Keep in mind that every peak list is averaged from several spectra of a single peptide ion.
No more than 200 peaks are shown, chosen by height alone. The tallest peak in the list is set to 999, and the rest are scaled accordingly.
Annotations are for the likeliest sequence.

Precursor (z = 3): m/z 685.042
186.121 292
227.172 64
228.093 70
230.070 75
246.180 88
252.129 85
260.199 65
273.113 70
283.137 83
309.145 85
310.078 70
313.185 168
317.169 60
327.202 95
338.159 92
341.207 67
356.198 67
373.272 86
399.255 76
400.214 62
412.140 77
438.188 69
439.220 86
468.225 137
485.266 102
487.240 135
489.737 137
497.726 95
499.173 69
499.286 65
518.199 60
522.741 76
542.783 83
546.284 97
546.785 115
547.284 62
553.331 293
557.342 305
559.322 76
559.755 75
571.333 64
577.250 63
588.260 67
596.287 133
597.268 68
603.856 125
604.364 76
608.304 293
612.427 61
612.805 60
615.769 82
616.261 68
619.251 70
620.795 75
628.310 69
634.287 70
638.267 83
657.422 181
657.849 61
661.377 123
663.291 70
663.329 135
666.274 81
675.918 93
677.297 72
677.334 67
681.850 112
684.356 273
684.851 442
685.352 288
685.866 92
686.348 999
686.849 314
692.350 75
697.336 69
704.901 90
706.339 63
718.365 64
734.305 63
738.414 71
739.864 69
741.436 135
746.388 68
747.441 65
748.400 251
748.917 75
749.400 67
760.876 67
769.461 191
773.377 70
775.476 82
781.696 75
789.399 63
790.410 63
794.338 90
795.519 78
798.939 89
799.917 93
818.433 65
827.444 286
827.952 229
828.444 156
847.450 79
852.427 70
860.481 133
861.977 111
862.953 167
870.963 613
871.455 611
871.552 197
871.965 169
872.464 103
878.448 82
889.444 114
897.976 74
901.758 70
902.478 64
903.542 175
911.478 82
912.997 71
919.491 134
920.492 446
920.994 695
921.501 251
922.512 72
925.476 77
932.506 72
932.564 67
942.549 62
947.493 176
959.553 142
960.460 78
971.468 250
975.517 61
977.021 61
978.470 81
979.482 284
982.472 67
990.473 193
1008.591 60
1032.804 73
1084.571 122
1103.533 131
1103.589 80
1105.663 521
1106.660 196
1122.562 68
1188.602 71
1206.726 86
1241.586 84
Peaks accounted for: 246.180 is y2; 657.422 is y7; 871.552 is y9; 1008.591 is y10; 1105.663 is y11; 553.331 is y11(2+); 1206.726 is y12; 603.856 is y12(2+); 704.901 is y14(2+); 748.400 is y15(2+); 798.939 is y16(2+); 827.444 is y17(2+); 870.963 is y18(2+); 920.492 is y19(2+); 313.185 is b3; 400.214 is b4; 741.436 is y8-NH3; 790.410 is y16-NH3(2+); 818.433 is y17-H2O(2+); 911.478 is y19-H2O(2+); 439.220 is b5-H2O; 186.121 is a2; 604.364 is y12(2+)+i; 827.952 is y17(2+)+i; 828.444 is y17(2+)+2i; 871.455 is y18(2+)+i; 871.965 is y18(2+)+2i; 872.464 is y18(2+)+3i; 920.994 is y19(2+)+i; 921.501 is y19(2+)+2i; 1106.660 is y11+i
Candidates:
#1 NVVSGTSMATPHITGVAALVK	0.99
Modifications: none | Calculated mass: 2052.1038 Da | Order not shown by the fragments: N1-V2, M8-A9, I13-T14, G15-L19, V20-K21

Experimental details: Sample organism: Zea mays. How were the ions fragmented? By CID.